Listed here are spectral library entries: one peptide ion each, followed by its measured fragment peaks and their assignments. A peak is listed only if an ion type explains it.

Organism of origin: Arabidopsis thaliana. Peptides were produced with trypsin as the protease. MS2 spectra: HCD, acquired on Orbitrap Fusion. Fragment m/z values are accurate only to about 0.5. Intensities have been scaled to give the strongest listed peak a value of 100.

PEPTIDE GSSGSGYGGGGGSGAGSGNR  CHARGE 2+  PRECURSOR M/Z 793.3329
214.06	8	b3-H2O+
271.07	14	b4-H2O+
289.06	11	b4+ or y2+
415.29	9	y4-H2O+ or b6-H2O+
490.25	22	y5+
561.18	8	y6+
578.26	14	b7-H2O+
618.36	23	y7+
619.25	6	y7+ M+1
640.49	6	y16-H2O++
712.27	9	y18-H2O++
762.33	20	y9+
763.22	7	y9+ M+1
819.53	15	y10+
820.40	9	y10+ M+1
876.40	31	y11+
877.37	14	y11+ M+1
933.46	39	y12+
934.48	23	y12+ M+1
990.45	100	y13+
991.30	28	y13+ M+1
1153.44	30	y14+ or b16+
1210.54	28	y15+
1211.43	10	y15+ M+1
1297.50	9	b18+ or y16+
Certainty: 99%

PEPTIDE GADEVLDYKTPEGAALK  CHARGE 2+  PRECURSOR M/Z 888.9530
244.23	31	b3+
260.28	19	y2+
345.18	31	a4+
373.14	48	b4+
444.26	22	a5+
459.22	12	y5+
472.37	48	b5+
585.26	15	b6+
588.46	13	y6+
653.66	15	y12++
685.67	100	y7+
702.88	29	y13++
723.96	15	b14++
767.51	18	y14++
768.44	20	y8-H2O+
786.35	40	y8+
825.15	28	y15++
863.46	17	b8+
879.85	28	precursor-H2O++
914.63	53	y9+
915.62	18	y9+ M+1
1077.68	64	y10+
1092.55	40	b10+
1192.59	59	y11+
1305.71	61	y12+
1306.74	39	y12+ M+1
Certainty: 99%

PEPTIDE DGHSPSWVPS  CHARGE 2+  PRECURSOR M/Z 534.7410
203.08	100	y2+
310.18	5	b3+
369.10	3	a4+
397.20	16	b4+
398.05	6	b4+ M+1
470.25	2	y4-H2O+
581.22	3	b6+
739.33	5	a7+
749.35	13	b7-H2O+
750.37	5	b7-H2O+ M+1
767.30	16	b7+
768.24	6	b7+ M+1
838.37	8	a8+
848.35	13	b8-H2O+
849.35	5	b8-H2O+ M+1
866.38	20	b8+
867.47	12	b8+ M+1
Certainty: 99%

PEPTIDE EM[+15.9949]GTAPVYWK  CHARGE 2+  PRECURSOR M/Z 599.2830
259.04	51	b2-H2O+
316.09	17	b3-H2O+
333.19	23	y2+
417.11	14	b4-H2O+
496.30	48	y3+
497.24	16	y3+ M+1
590.28	20	precursor-H2O++
692.46	100	y5+
693.58	19	y5+ M+1
763.38	39	y6+
921.39	75	y8+
Certainty: 99%

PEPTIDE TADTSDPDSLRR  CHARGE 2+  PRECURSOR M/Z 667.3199
288.13	6	b3+
372.21	100	y6++
473.50	3	y8++
514.36	4	y4-NH3+
523.76	34	y9++
531.32	11	y4+
532.41	2	y4+ M+1
581.46	6	y10++
591.21	11	b6+
592.21	3	b6+ M+1
725.39	6	y6-H2O+
726.51	14	y6-NH3+
743.48	27	y6+
744.47	10	y6+ M+1
928.54	3	y8-NH3+
1144.48	4	y10-NH3+
1159.56	4	b11+
1160.42	3	b11+ M+1
Certainty: 99%

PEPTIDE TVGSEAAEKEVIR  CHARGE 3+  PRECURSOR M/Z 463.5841
200.97	26	b2+
240.13	7	b3-H2O+
288.26	15	y2+
327.15	8	b4-H2O+
345.12	12	b4+
387.17	17	y3+ or y6++
449.24	16	y8-H2O++
458.49	27	y8++
516.36	32	y4+
517.44	15	y4+ M+1
522.99	34	y9++
545.31	8	b6+
566.67	25	y10++
585.75	17	y11-H2O++
595.26	100	y11++
627.42	9	y5-NH3+
644.43	55	y5+
773.38	39	y6+
774.43	16	y6+ M+1
844.42	52	y7+
915.56	48	y8+
916.40	13	y8+ M+1
1044.64	12	y9+
Certainty: 99%